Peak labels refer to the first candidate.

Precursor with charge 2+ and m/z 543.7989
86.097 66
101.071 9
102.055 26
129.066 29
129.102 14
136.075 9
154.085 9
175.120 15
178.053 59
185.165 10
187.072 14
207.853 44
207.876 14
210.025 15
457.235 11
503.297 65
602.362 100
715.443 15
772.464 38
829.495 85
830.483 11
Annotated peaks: {"y1": 175.12, "y4": 503.30, "y5": 602.36, "y6": 715.44, "y7": 772.46, "y8": 829.50, "b2": 129.07, "a2": 101.07, "int(GE)": 187.07, "imm. L/I": 86.10, "imm. E": 102.06}
Plausible peptides:
* AGEGGLVTINR, probability 99%
Mods: none; Chemical formula: C45H79N15O16; Error: +0.3 ppm; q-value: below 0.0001; From protein: K(+)-insensitive pyrophosphate-energized proton pump (hppA, A0A9R0P7C9); Protein positions: 271-281; Organism: Amycolatopsis mediterranei; Observed mass: 1085.583 Da; Order taken from the database: A1-G2, T8-N10

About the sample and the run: Source organism: Amycolatopsis mediterranei S699. Sample details: material: cells. Proteins were subjected to digestion with trypsin. Which instrument? Q Exactive.